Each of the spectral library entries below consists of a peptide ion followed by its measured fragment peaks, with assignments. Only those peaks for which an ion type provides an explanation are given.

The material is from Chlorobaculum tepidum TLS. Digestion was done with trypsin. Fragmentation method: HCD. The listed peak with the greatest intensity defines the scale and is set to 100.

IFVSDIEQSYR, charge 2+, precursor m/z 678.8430
```
[233.1646,69.0] a(2)+
[243.1339,6.3] internal IE
[261.1597,49.5] b(2)+
[553.2717,12.6] y(4)+
[682.3164,17.3] y(5)+
[795.3994,36.1] y(6)+
[910.4271,24.6] y(7)+
[979.4407,7.6] y(8)-H2O+
[997.4587,100.0] y(8)+
[1096.5262,83.5] y(9)+
```
Match probability: 99%

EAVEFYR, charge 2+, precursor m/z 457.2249
```
[183.0763,17.9] b(2)-H2O+
[201.0868,19.8] b(2)+
[282.1444,8.1] b(3)-H2O+
[321.1557,35.6] y(2)-NH3+
[338.1823,34.1] y(2)+
[468.2232,7.2] y(3)-NH3+
[485.2505,76.2] y(3)+
[596.2827,28.9] y(4)-H2O+
[614.2929,100.0] y(4)+
[713.3614,36.6] y(5)+
```
Match probability: 98%